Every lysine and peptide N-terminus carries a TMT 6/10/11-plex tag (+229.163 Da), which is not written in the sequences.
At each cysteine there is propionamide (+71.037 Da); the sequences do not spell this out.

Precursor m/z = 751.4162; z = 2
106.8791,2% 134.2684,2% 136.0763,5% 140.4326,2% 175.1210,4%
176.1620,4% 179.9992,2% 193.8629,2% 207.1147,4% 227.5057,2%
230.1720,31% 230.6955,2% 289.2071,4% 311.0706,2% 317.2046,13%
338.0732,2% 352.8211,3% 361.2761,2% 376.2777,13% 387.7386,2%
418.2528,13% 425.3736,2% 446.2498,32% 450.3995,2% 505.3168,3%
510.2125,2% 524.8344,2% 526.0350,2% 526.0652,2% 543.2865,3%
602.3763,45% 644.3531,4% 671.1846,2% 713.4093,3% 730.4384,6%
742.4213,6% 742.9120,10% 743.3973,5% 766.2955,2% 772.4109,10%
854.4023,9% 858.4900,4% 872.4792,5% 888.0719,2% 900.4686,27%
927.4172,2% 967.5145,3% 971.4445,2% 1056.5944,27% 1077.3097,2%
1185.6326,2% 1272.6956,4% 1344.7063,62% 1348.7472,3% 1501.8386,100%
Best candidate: SEPTQQPEK
Est. probability: 99%
Lower-ranked matches: none
Mods: only the fixed ones; Monoisotopic mass: 1500.8190 Da; Error: -0.7 ppm; Matched intensity: 70%; Cleavages seen: 7 of 8; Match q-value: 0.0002; From protein: Atlastin-1 (Atl1, Q8BH66); Position in protein: 547-555; Neutral mass: 1500.818 Da
Assigned peaks: 376.28 (y1) | 505.32 (y2) | 602.38 (y3) | 730.44 (y4) | 858.49 (y5) | 1056.59 (y7) | 1185.63 (y8) | 317.20 (b1) | 446.25 (b2) | 644.35 (b4) | 772.41 (b5) | 900.47 (b6) | 713.41 (y4-NH3) | 289.21 (a1) | 418.25 (a2) | 872.48 (a6) | 742.42 (prec-H2O++) | 742.91 (prec-NH3++) | 1501.84 (prec) | 230.17 (cleaved tag)

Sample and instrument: Source species: Mus musculus. Experimental condition: material: brain myelin; mixed conditions: wild type and FA2H knockout at 6, 13 and 17 months. The digesting enzyme was trypsin. These spectra were measured on LTQ Orbitrap Velos. Charge deconvolution was applied to those fragments whose charge was readable.